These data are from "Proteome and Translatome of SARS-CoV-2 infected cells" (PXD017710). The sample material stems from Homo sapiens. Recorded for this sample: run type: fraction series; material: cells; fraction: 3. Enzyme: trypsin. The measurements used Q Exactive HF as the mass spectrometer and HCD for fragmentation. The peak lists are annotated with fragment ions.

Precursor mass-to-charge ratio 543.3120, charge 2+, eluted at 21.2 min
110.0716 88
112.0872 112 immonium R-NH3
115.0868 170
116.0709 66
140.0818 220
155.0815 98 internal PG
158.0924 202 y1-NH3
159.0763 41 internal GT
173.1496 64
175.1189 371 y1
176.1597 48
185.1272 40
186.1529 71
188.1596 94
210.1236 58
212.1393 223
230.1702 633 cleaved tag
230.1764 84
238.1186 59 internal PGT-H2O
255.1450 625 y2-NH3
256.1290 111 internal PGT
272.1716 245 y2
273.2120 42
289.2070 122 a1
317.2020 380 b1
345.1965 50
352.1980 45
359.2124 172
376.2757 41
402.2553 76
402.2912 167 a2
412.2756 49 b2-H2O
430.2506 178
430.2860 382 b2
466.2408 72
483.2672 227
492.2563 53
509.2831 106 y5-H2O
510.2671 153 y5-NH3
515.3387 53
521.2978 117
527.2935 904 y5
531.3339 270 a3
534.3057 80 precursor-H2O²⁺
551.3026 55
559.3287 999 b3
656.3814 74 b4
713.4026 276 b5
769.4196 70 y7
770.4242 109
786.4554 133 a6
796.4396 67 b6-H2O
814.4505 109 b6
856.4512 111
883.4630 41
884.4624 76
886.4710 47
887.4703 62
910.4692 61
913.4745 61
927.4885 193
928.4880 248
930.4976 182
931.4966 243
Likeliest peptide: [+229.1629]-SLEPGTPR
ID confidence: 99%
Mods: a TMT 6/10/11-plex tag on the N-terminus | Elemental formula: C44[13C]4H81N12[15N]O15 | Calculated mass: 1084.6080 Da | Precursor error: +1.4 ppm | Share of listed intensity explained: 64% | Protein match: Galactokinase (GALK1, P51570) | Protein's organism: Homo sapiens | Observed mass: 1084.609 Da | Stretches of unproven order: none